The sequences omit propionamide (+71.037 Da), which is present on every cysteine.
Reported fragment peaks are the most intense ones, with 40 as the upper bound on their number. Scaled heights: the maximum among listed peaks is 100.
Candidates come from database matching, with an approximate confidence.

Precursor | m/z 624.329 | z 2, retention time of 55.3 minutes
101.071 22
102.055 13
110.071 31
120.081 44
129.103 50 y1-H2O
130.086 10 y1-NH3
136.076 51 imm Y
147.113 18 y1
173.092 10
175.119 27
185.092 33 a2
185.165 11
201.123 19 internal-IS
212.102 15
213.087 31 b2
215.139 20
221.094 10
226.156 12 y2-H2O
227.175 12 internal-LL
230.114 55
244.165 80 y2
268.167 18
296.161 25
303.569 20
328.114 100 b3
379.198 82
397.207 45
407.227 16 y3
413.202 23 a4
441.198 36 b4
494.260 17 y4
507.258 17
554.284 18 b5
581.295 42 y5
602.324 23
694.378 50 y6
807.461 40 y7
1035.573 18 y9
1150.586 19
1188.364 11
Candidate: PDDLLISSYPK
Est. probability: 99%
Other candidates: nothing close
PTMs: none
Chemical formula: C57H90N12O19
Calculated monoisotopic mass: 1246.6445 Da
Share of listed intensity explained: 56%
Protein match: Sulfotransferase (LOC100300896, A0AAA9RW31)
Residues: 40-50
Precursor neutral mass: 1246.643 Da

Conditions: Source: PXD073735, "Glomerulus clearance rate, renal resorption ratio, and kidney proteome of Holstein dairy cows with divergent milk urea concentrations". Species: Bos taurus. Peptides were generated by digestion with trypsin. For these measurements the instrument was Q Exactive HF.